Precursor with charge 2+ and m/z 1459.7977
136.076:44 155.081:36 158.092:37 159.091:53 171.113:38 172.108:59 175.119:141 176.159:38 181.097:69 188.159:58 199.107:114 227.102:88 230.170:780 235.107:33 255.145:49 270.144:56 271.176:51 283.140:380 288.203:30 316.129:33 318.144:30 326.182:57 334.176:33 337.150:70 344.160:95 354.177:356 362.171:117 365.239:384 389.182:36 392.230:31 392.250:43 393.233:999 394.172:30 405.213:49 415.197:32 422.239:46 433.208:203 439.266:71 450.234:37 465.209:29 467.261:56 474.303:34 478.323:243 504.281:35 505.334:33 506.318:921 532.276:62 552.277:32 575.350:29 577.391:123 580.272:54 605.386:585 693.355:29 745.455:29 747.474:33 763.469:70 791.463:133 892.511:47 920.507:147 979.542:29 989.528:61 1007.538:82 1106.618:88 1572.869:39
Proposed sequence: [+229.1629]-YLVWESLPEPGQAIPTYAVTSVLR
Confidence: 99%
Other candidates: none in contention
Mods: a TMT 6/10/11-plex tag on the N-terminus
Formula: C134[13C]4H213N30[15N]O38
Mass error: +0.6 ppm
Intensity explained: 88%
Measured neutral mass: 2917.581 Da
Order taken from the database: L7-E9, P10-I14, P15-Y17, A18-V19, S21-V22
Interpreted peaks:
b1 393.233
b2 506.318
intact tag 230.170
b3 605.386
a1 365.239
internal PGQ 283.140
internal PGQA 354.177
a2 478.323
internal PTYA 433.208
b5 920.507
y1 175.119
b4 791.463
a3 577.391
internal PTY 362.171
internal PT 199.107
internal PTY-H2O 344.160
y10 1106.618
internal PE 227.102
b6 1007.538
a4 763.469
internal PT-H2O 181.097
internal PTYAV 532.276
b6-H2O 989.528
internal PGQAI 467.261
internal PEPGQA 580.272
imm(W) 159.091
y2-NH3 271.176
a5 892.511
imm(Y) 136.076
y15 1572.869
internal AV 171.113
y1-NH3 158.092
internal PG 155.081
y4 474.303
internal WE 316.129
internal YAV 334.176
internal YA 235.107
internal VWE 415.197
y2 288.203
y5 575.350
a6 979.542
y7 745.455

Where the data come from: Derived from Sus scrofa domesticus. Sample conditions: material: lung tissue; tmt mix: control and hydrogen sulfide inhalation lung samples; fraction: fraction 4. Protein cleavage by trypsin. MS2 spectra: HCD, acquired on Orbitrap Fusion Lumos.